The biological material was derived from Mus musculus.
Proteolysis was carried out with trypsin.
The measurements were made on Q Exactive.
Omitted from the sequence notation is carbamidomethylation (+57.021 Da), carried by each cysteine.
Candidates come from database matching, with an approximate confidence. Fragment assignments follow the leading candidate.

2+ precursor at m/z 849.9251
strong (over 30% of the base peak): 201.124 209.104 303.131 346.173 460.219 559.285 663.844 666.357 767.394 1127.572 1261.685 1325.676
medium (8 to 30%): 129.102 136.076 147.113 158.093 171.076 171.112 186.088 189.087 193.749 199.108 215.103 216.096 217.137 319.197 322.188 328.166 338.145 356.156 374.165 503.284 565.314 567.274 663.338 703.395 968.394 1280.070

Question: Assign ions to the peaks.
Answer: 129.102 (y1-H2O), 147.113 (y1), 171.076 (b2-H2O), 186.088 (GGA internal), 189.087 (b2), 201.124 (y2-NH3), 216.096 (TGG internal), 303.131 (b4), 319.197 (y3), 346.173 (a5), 356.156 (b5-H2O), 374.165 (b5), 460.219 (PTFN internal), 503.284 (y5-CH4SO), 559.285 (PTFNV internal), 567.274 (y5), 663.338 (y12++), 666.357 (y6), 703.395 (y7-CH4SO), 767.394 (y7), 1127.572 (y10), 1261.685 (y12-CH4SO), 1325.676 (y12)

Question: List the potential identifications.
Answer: STGGAPTFNVTVTM(ox)TAK
Probability correct: 0.99

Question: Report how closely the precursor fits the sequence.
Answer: theoretical_mz=849.9220; error=+3.7 ppm.

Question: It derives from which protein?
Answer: Profilin-1 (Pfn1, P62962), residues 92 to 108.

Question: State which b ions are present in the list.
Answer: b2, b4 and b5.